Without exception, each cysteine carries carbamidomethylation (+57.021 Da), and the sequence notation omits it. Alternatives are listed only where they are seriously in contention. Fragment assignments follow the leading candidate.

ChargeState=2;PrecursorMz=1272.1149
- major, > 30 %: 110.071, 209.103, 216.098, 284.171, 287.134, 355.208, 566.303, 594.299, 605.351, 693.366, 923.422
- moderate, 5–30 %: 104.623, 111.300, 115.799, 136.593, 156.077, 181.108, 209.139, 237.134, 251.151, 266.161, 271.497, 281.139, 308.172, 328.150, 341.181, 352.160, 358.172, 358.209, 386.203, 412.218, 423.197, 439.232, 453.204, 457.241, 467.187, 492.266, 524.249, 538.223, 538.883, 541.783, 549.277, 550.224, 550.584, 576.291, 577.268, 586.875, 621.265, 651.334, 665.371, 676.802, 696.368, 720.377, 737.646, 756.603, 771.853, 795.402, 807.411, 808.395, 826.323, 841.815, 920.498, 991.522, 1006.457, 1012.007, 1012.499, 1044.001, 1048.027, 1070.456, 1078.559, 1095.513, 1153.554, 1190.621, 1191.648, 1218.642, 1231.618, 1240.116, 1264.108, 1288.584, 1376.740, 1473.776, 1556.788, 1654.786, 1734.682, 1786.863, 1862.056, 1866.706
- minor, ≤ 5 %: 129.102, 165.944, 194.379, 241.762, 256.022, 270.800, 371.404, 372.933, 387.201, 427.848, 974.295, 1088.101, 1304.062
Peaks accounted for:
m/z 284.171: y2 +HK
m/z 355.208: y3 +A
m/z 492.266: y4 +H
m/z 605.351: y5 +L
m/z 720.377: y6 +D
m/z 807.411: y7 +S
m/z 920.498: y8 +L
m/z 991.522: y9 +A
m/z 1078.559: y10 +S
m/z 1191.648: y11 +L
m/z 1376.740: y13 +NA
m/z 1473.776: y14 +P
m/z 1044.001: y19++
m/z 216.098: b2 +TN
m/z 287.134: b3 +A
m/z 386.203: b4 +V
m/z 457.241: b5 +A
m/z 594.299: b6 +H
m/z 693.366: b7 +V
m/z 808.395: b8 +D
m/z 923.422: b9 +D
m/z 1070.456: b10 +M[Oxidation]
m/z 676.802: b13++ +PNA
m/z 129.102: y1-H2O
m/z 266.161: y2-H2O
m/z 1786.863: y17-CH4SO
m/z 1012.007: y19-CH4SO++
m/z 439.232: b5-H2O
m/z 576.291: b6-H2O
m/z 577.268: b6-NH3
m/z 1006.457: b10-CH4SO
m/z 1288.584: b13-CH4SO
m/z 358.209: a4
m/z 566.303: a6
m/z 665.371: a7
m/z 1240.116: parent-CH4SO++
m/z 181.108: int(AH-CO)
m/z 209.103: int(AH)
m/z 209.139: int(HV-CO)
m/z 237.134: int(HV)
m/z 251.151: int(LH)
m/z 308.172: int(VAH)
m/z 352.160: int(HVD)
m/z 423.197: int(AHVD)
m/z 467.187: int(HVDD)
m/z 110.071: H immonium
Best hit: TNAVAHVDDM[Oxidation]PNALSALSDLHAHK [near certain, 99%]
Molecular formula: C107H171N33O37S
Mass error: -3.2 ppm
Share of listed intensity explained: 76%
Protein's organism: Homo sapiens
Stretches of unproven order: T1-N2, N12-A13, H23-K24

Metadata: The sample under study is from Homo sapiens. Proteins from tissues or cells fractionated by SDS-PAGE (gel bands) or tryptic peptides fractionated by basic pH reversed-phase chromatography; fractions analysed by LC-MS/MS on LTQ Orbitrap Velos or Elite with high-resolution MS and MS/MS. The sample: clinical group: histologically normal; time: adult; material: liver; extract: basic reversed-phase peptide fractionation; method: basic reversed-phase fractionation, LTQ Orbitrap Velos; fraction: 20. Spectra were acquired by HCD fragmentation.